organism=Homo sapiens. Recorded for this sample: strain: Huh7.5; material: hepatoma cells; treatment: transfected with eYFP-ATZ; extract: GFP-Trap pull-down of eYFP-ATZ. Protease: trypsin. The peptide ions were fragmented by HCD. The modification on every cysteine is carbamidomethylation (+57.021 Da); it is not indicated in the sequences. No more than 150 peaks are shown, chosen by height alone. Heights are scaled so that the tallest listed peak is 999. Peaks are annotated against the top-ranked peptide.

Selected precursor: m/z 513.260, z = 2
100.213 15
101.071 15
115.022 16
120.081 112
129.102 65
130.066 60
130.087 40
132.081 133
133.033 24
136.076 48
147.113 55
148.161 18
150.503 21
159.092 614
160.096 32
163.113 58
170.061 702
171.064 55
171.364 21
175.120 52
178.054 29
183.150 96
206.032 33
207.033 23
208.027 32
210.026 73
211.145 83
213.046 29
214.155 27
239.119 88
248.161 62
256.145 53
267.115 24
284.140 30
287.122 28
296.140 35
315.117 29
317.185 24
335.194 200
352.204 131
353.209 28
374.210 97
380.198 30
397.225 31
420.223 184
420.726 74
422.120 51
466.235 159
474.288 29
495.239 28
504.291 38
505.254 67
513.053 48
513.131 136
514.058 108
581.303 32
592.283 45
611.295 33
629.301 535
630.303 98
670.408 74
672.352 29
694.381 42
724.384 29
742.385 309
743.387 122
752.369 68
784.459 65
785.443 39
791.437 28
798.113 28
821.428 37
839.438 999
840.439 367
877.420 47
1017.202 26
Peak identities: y7 at 839.438 | W immonium at 159.092 | y5 at 629.301 | y7 isotope at 840.439 | y6 at 742.385 | y3 at 335.194 | y7++ at 420.223 | y4 at 466.235 | y6 isotope at 743.387 | y5 isotope at 630.303 | PLY internal at 374.210 | PL-CO internal at 183.150 | PL internal at 211.145 | y7++ isotope at 420.726 | PLYM internal at 505.254 | y1-H2O at 129.102 | y2 at 248.161 | y1 at 147.113 | a2 at 256.145 | Y immonium at 136.076 | PLYMS internal at 592.283 | y1-NH3 at 130.087 | y7-H2O at 821.428 | y5-H2O at 611.295 | W immonium isotope at 160.096 | b3 at 397.225 | b2 at 284.140 | y3-H2O at 317.185
Top candidate: WPLYMSTK
Conf.: 99%
Molecular formula: C49H72N10O12S
Monoisotopic mass: 1024.5052 Da
Share of listed intensity explained: 61%
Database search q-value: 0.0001
Organism: Homo sapiens
Observed mass: 1024.505 Da